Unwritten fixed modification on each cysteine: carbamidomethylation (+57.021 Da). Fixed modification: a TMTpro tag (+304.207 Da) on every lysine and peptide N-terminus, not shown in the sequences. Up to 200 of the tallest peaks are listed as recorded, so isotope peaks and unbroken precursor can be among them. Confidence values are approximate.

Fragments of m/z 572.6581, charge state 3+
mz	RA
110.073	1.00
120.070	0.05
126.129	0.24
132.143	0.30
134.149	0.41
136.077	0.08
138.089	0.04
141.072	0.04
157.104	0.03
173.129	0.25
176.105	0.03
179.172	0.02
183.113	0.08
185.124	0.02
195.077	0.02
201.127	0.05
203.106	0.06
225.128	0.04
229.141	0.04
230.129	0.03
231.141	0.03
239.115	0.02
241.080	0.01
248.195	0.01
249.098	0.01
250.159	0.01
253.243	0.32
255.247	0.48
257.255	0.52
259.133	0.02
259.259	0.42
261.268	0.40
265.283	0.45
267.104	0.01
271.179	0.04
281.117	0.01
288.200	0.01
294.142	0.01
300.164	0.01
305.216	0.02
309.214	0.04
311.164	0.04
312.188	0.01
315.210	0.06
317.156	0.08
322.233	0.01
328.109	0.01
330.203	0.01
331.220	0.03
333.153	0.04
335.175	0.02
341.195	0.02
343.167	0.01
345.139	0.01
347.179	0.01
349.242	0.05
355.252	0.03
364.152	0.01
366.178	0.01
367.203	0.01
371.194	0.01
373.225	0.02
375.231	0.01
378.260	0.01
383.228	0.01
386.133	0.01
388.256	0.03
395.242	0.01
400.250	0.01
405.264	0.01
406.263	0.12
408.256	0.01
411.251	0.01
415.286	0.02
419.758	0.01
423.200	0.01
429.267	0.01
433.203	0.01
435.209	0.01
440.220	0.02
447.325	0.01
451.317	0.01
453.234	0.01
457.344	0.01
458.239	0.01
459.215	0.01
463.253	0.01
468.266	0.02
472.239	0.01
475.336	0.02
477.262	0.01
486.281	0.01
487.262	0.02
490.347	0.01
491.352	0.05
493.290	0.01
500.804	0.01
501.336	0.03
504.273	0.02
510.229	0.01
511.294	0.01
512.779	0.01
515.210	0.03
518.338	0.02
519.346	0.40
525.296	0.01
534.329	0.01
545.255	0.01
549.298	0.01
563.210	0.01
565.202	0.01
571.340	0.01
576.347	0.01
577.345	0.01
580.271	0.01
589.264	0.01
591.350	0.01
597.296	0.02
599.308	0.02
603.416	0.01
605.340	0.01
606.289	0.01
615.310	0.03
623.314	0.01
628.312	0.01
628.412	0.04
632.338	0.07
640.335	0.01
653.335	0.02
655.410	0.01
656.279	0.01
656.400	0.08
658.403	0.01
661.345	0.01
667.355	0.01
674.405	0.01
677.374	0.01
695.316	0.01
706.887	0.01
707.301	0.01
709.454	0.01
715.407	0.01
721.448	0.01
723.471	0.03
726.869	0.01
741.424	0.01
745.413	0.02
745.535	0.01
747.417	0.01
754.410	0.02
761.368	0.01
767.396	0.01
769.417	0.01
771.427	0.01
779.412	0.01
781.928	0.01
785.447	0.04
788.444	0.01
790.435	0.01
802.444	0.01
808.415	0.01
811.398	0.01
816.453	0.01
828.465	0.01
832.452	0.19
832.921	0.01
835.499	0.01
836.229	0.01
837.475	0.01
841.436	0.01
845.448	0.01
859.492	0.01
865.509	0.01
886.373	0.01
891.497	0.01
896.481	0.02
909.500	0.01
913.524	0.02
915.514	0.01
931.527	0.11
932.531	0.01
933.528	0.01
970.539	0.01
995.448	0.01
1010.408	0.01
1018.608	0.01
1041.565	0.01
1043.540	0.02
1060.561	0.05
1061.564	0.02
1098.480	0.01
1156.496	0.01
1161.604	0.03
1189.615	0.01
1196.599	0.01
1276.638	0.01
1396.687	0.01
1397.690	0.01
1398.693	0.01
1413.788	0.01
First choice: TLHEVSLQESIR
Estimated confidence: 0.99
Modified residues: only the fixed ones; Elemental formula: C68[13C]7H127N19[15N]2O24; Error: -0.8 ppm; Bonds covered: 11 of 11; Neutral mass: 1714.952 Da
Ion assignments: 110.073 is imm H | 126.129 is reporter | 132.143 is reporter | 134.149 is reporter | 271.179 is y2-NH3 | 288.200 is y2 | 305.216 is intact tag | 345.139 is internal-QES | 366.178 is internal-HEV | 371.194 is internal-LQE | 375.231 is y3 | 378.260 is a1 | 406.263 is b1 | 486.281 is b6^2+ | 491.352 is a2 | 501.336 is b2-H2O | 504.273 is y4 | 519.346 is b2 | 599.308 is y10^2+ | 615.310 is y5-NH3 | 628.412 is a3 | 632.338 is y5 | 656.400 is b3 | 745.413 is y6 | 771.427 is b11^2+ | 785.447 is b4 | 832.452 is y7 | 913.524 is y8-H2O | 931.527 is y8 | 932.531 is y8 isotope | 1043.540 is y9-NH3 | 1060.561 is y9 | 1061.564 is y9 isotope

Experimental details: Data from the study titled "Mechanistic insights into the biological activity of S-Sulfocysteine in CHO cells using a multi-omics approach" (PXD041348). The sample under study is from Cricetulus griseus. Conditions of this sample: run type: fraction series; strain: CHO-K1 GS; material: cells; extract: tryptic peptides, high pH reversed-phase fraction; fraction: fraction 2. For digestion, trypsin was used. For these measurements the instrument was timsTOF Pro.